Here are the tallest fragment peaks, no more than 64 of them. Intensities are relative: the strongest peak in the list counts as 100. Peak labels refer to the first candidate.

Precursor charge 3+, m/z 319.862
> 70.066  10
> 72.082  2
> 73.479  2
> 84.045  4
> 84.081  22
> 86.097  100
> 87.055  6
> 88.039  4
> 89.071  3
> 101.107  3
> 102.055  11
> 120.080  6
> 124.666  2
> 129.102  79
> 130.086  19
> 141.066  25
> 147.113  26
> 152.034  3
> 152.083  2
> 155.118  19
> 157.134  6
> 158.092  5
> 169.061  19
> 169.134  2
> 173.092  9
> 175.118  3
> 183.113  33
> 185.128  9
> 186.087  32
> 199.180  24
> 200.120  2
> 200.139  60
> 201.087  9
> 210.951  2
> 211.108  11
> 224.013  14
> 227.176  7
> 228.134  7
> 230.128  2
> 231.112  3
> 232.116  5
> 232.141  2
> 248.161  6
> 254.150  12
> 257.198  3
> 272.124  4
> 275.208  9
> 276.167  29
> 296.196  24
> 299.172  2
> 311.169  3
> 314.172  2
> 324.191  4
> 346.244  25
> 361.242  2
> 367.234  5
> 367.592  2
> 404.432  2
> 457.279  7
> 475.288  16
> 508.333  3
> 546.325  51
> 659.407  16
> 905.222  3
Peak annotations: y1 (147.113), y2 (275.208), y3 (346.244), y4 (475.288), y5 (546.325), y6 (659.407), b2 (186.087), b3 (299.172), y1-H2O (129.102), y1-NH3 (130.086), y2-H2O (257.198), y4-H2O (457.279), b2-NH3 (169.061), a2 (158.092), AEA internal (272.124), LAE internal (314.172), immonium E-H2O (84.045), immonium K-NH3 (84.081), immonium L/I (86.097), immonium N (87.055), immonium K (101.107), immonium E (102.055)
Best hit: ANLLAEAKK (99%)
Chemical formula: C42H76N12O13; Share of listed intensity explained: 55%; Cleavages seen: 7 of 8; Termini: one end was not made by the enzyme

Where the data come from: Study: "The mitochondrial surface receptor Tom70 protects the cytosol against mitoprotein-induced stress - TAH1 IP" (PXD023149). The sample analysed here came from Saccharomyces cerevisiae. Conditions of this sample: material: cell lysate; extract: GFP-Trap immunoprecipitate. The digest was prepared with trypsin. Spectrometer: Q Exactive HF. Fragments with a clear isotope pattern were recalculated as singly charged ions.